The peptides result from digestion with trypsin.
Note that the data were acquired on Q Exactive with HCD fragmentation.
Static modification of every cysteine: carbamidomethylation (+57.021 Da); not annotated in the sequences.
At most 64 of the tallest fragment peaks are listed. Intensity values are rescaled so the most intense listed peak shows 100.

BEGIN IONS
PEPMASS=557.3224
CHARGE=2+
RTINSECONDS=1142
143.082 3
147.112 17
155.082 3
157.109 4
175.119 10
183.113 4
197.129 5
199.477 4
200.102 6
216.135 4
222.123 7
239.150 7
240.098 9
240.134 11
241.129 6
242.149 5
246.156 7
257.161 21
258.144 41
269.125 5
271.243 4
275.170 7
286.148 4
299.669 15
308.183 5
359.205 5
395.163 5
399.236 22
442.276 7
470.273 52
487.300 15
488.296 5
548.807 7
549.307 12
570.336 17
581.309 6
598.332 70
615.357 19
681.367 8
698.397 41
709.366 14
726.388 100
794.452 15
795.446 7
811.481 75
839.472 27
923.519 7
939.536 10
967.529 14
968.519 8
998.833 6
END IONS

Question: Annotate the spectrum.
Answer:
147.11 y1+
275.17 y2+
286.15 b2+
399.24 b3+
470.27 b4+
598.33 b5+
299.67 b5++
726.39 b6+
839.47 b7+
967.53 b8+
257.16 y2-H2O+
258.14 y2-NH3+
811.48 y7-NH3+
939.54 y8-H2O+
269.13 b2-NH3+
581.31 b5-NH3+
709.37 b6-NH3+
442.28 a4+
570.34 a5+
698.40 a6+
548.81 precursor-NH3++
200.10 internal AQ
242.15 internal QI

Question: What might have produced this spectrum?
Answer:
1. RELAQQIQK | 99%

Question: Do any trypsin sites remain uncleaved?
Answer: It contains 1, located after R1.

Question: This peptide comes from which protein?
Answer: ATP-dependent RNA helicase eIF4A (MMYC01_208751, A0A175VR56), residues 102 to 110.

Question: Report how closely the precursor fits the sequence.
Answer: The computed m/z is 557.3224; the error is therefore 0.0 ppm.

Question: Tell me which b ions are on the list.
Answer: b2, b3, b4, b5, b6, b7 and b8.